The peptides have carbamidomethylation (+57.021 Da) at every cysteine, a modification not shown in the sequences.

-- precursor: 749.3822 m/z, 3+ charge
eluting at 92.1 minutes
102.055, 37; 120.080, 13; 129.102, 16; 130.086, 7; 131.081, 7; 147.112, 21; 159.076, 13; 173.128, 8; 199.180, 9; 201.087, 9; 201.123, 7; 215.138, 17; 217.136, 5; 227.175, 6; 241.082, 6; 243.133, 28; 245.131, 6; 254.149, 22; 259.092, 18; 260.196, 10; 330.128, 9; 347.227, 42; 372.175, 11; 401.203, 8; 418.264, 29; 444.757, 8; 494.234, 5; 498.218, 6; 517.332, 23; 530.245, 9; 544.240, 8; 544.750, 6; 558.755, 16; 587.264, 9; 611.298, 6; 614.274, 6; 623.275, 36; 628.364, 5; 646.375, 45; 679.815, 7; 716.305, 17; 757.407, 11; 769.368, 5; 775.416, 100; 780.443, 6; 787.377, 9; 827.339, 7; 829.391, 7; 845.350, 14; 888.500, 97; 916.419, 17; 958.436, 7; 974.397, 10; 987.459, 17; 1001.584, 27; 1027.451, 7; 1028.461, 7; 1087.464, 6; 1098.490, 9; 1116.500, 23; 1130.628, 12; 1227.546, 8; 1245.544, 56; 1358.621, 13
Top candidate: ASIEEKEEAEEILEEVASLK
Posterior probability: 0.99
Competing matches: nothing close
Modified residues: none; Elemental formula: C96H160N22O39; Monoisotopic mass: 2245.1213 Da; Precursor error: +1.5 ppm; Explained intensity: 84%; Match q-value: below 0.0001; Observed mass: 2245.125 Da; Residues whose order the peaks leave open: A1-S2, I3-E4, K6-E7
Marked peaks:
ion	m/z
imm(E)	102.055
y1-H2O	129.102
y1-NH3	130.086
a2	131.081
y1	147.112
b2	159.076
int. IL-CO	199.180
int. EA	201.087
y4-NH3++	201.123
int. IE-CO	215.138
int. IL	227.175
int. EE-H2O	241.082
int. IE	243.133
b3-H2O	254.149
int. EE	259.092
y2	260.196
int. EEA	330.128
y3	347.227
int. IEE	372.175
b4	401.203
y4	418.264
y8++	444.757
b9++	494.234
y5	517.332
b5	530.245
b10++	558.755
b11-H2O++	614.274
b11++	623.275
y6-H2O	628.364
y6	646.375
b12++	679.815
y7-H2O	757.407
b7-H2O	769.368
y7	775.416
b7	787.377
y8	888.500
b8	916.419
b9	987.459
y9	1001.584
b10-H2O	1098.490
b10	1116.500
y10	1130.628
b11	1245.544
b12	1358.621

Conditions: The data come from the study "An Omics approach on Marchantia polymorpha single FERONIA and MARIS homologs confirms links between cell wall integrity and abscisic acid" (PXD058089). The biological source of the sample is Marchantia polymorpha. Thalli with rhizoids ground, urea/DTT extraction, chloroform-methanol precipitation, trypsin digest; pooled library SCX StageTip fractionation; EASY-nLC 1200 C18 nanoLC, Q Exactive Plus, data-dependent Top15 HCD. Sample conditions: run type: fraction series; material: thallus with rhizoids; pooled conditions: Tak-1, Tak-2, Mpfer-1, Mpmri-1; extract: strong cation exchange fractionation; fraction: SCX fraction 8. Cleavage enzyme: trypsin. Tandem mass spectra were obtained on Q Exactive Plus by means of HCD fragmentation.